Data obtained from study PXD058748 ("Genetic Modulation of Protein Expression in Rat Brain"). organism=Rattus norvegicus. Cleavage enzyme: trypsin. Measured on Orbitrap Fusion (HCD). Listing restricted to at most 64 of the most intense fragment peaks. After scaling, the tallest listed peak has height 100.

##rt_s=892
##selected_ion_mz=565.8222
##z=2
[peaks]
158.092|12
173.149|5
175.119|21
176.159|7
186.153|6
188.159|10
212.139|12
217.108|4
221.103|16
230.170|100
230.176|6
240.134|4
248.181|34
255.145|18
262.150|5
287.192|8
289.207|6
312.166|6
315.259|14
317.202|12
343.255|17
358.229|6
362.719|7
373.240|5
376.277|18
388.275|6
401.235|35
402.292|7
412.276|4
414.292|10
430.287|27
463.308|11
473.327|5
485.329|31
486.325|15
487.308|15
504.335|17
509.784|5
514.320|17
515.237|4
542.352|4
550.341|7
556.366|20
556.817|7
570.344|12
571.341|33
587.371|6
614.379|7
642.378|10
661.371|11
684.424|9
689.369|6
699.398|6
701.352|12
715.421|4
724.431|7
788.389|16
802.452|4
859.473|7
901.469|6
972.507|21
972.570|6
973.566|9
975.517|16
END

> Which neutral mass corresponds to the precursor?
The value is 1129.630 Da, the product of (m/z − 1.00728) and 2.

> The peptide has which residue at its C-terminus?
Arginine (R).

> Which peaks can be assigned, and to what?
175.119 y1 +R; 701.352 y7; 788.389 y8 +S; 343.255 b1 +(+229.16)-L; 430.287 b2 +S; 614.379 b4 +PS; 715.421 b5 +T; 802.452 b6 +S; 859.473 b7 +G; 158.092 y1-NH3; 255.145 y2-NH3; 312.166 y3-NH3; 412.276 b2-H2O; 315.259 a1; 402.292 a2; 556.817 p-H2O^2+; 230.170 cleaved tag

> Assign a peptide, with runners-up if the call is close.
(+229.16)-LSPSTSGPR [99%]

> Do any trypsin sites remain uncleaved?
There are none.